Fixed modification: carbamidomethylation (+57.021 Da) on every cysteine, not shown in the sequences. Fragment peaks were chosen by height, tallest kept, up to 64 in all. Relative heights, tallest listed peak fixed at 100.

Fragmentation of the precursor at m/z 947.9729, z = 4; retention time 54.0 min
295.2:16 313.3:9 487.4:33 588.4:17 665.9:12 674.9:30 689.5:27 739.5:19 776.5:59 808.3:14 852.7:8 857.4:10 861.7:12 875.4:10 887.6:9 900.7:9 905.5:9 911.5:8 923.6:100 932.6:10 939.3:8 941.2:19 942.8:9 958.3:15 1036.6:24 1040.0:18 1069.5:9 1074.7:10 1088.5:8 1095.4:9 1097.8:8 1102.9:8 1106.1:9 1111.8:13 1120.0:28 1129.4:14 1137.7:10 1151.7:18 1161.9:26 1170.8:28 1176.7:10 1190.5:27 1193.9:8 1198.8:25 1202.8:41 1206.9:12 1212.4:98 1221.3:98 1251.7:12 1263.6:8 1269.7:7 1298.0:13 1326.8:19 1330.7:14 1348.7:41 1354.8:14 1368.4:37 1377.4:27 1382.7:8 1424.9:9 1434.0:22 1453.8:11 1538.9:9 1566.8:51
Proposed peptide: AIPTRTVPISDSSQLPHDYCTTPGGTLFSTTPGGTR - 0.99
Modifications: only the fixed ones; Monoisotopic mass: 3787.8476 Da; Mass error: +3.9 ppm; Bonds covered: 14 of 35; Observed mass: 3787.862 Da; Order not shown by the fragments: A1-V7, P8-D11, S12-Q14, L15-Y19, C20-T21, P32-R36
Marked peaks:
487.4 y5
588.4 y6
689.5 y7
776.5 y8
923.6 y9
1036.6 y10
1137.7 y11
1251.7 y13
1348.7 y14
674.9 y14(2+)
739.5 b7
1151.7 b11
1453.8 b14
1040.0 b19(2+)
1170.8 b21(2+)
1221.3 b22(2+)
1269.7 b23(2+)
1326.8 b25(2+)
1434.0 b27(2+)
905.5 y9-H2O
1176.7 y12-H2O
1330.7 y14-H2O
932.6 b9-NH3
1161.9 b21-H2O(2+)
1212.4 b22-H2O(2+)
1424.9 b27-H2O(2+)
1538.9 a15
1368.4 b26-H2O(2+) or y26-H2O(2+)
1377.4 b26(2+) or y26(2+)

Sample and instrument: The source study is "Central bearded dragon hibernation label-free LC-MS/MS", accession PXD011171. The sample material stems from Pogona vitticeps. Proteins were subjected to digestion with trypsin. Instrument: Orbitrap Fusion Lumos. Fragment masses are of low resolution, good to about 0.5 m/z.